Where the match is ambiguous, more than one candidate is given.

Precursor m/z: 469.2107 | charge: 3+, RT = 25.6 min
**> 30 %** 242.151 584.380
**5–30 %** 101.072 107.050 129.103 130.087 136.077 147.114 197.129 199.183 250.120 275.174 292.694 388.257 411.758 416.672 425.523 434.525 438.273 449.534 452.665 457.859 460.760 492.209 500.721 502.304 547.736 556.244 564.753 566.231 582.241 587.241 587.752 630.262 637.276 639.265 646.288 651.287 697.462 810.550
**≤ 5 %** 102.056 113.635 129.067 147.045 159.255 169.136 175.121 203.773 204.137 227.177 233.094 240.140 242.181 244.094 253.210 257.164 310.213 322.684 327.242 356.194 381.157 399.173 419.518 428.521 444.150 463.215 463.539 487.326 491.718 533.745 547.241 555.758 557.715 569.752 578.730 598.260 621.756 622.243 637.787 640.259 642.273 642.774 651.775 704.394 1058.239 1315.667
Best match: NYQTMLDLNAGK, carrying a calcium ion in place of two protons (+37.947 Da) at an undetermined site
Conf.: probable, 90%
Source protein: Adenylyl-sulfate reductase (DEACI_0465, A0A8S0XAH9) | Protein positions: 301-312 | Species: Acididesulfobacillus acetoxydans
Peak assignments:
101.07,Imm-Q
129.10,y1-H2O
130.09,y1-NH3
136.08,Imm-Y
147.11,y1
204.14,y2
250.12,a2
257.16,y3-H2O
275.17,y3
463.22,p-H2O^3
463.54,p-NH3^3
491.72,y9-H2O^2
492.21,y9-NH3^2
500.72,y9^2
502.30,y5
555.76,y10-H2O^2
556.24,y10-NH3^2
564.75,y10^2
637.28,y11-H2O^2
637.79,y11-NH3^2
646.29,y11^2

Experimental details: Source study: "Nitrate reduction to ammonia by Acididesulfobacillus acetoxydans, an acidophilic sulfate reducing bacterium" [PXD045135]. Taxon: Acididesulfobacillus acetoxydans. Sample conditions: strain: DSM 29876; material: cells; medium: anoxic basal medium with glycerol and yeast extract; time: mid-exponential phase; treatment: sulfate as electron acceptor (20 mM sulfate). The digesting enzyme was trypsin. Recorded with HCD fragmentation (instrument: Orbitrap Exploris 480).